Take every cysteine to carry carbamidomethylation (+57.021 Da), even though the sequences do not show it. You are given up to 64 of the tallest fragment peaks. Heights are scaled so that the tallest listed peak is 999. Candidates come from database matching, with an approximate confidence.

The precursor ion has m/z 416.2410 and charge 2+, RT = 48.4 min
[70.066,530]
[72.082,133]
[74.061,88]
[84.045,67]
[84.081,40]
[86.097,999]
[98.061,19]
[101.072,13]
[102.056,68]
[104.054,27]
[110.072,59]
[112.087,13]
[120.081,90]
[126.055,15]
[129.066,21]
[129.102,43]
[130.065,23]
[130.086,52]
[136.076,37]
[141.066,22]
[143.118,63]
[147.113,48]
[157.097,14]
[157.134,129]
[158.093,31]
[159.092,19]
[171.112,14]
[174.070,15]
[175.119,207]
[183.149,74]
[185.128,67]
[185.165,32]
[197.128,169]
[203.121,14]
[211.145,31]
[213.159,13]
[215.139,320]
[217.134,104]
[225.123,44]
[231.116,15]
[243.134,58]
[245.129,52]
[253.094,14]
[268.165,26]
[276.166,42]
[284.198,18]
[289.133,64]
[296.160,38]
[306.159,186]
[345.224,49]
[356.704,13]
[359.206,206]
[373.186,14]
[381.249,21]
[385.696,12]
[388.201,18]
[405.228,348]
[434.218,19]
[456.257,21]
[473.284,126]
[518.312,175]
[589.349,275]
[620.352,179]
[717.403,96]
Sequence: ELALVMR (confidence 99%)
Mods: none
Formula: C36H66N10O10S
Share of listed intensity explained: 57%
Bonds covered: 5 of 6
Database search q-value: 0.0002
Organism: Myxococcus xanthus
Measured neutral mass: 830.467 Da
Residues whose order the peaks leave open: E1-L2
Marked peaks:
  175.119 y1
  306.159 y2
  405.228 y3
  518.312 y4
  589.349 y5
  243.134 b2
  158.093 y1-NH3
  289.133 y2-NH3
  388.201 y3-NH3
  225.123 b2-H2O
  296.160 b3-H2O
  102.056 a1
  215.139 a2
  157.134 internal LA-CO
  185.128 internal LA
  185.165 internal LV-CO
  203.121 internal VM-CO
  213.159 internal LV
  231.116 internal VM
  284.198 internal ALV
  72.082 Imm-V
  84.045 Imm-E-H2O
  86.097 Imm-L/I
  104.054 Imm-M
  112.087 Imm-R-NH3

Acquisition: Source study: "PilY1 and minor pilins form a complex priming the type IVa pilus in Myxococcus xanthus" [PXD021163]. The sample material stems from Myxococcus xanthus DK 1622. Recorded for this sample: strain: DK1622 derivative. Cleavage enzyme: trypsin. Analysis was carried out on Q Exactive.